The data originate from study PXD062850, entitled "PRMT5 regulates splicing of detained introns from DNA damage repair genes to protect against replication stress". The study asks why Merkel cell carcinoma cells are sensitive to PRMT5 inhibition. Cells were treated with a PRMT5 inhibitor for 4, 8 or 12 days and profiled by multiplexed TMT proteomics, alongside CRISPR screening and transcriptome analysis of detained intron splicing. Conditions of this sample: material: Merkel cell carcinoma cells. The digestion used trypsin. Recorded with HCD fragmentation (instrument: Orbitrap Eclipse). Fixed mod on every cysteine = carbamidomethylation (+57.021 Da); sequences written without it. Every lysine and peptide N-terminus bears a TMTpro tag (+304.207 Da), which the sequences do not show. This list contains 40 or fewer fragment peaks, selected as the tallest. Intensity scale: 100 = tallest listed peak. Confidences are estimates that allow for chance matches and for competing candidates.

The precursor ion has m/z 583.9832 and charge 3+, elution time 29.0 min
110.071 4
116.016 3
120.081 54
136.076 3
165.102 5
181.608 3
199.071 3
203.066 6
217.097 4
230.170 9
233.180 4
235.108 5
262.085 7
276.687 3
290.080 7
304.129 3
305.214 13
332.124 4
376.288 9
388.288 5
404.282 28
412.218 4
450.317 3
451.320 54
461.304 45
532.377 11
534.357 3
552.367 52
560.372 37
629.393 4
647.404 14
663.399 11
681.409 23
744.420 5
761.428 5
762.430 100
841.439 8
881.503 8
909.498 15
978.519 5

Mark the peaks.
451.320 -> y_1; 552.367 -> y_2; 276.687 -> y_2^2+; 681.409 -> y_3; 841.439 -> y_4; 404.282 -> b_1; 461.304 -> b_2; 560.372 -> b_3; 647.404 -> b_4; 762.430 -> b_5; 909.498 -> b_6; 534.357 -> y_2-H2O; 663.399 -> y_3-H2O; 412.218 -> y_4-H2O^2+; 629.393 -> b_4-H2O; 744.420 -> b_5-H2O; 376.288 -> a_1; 532.377 -> a_3; 881.503 -> a_6; 203.066 -> SD internal; 262.085 -> CE-CO internal; 290.080 -> CE internal; 120.081 -> immonium F; 305.214 -> tag ion

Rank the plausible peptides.
VGVSDFCETK (99%)

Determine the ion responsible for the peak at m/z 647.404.
m/z 647.404: b_4, the first 4 residues (VGVS), charge 1+.

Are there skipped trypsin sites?
No, none.

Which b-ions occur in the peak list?
b1, b2, b3, b4, b5 and b6.

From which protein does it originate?
DNA-directed RNA polymerase II subunit RPB2 (POLR2B, P30876), residues 351 to 360.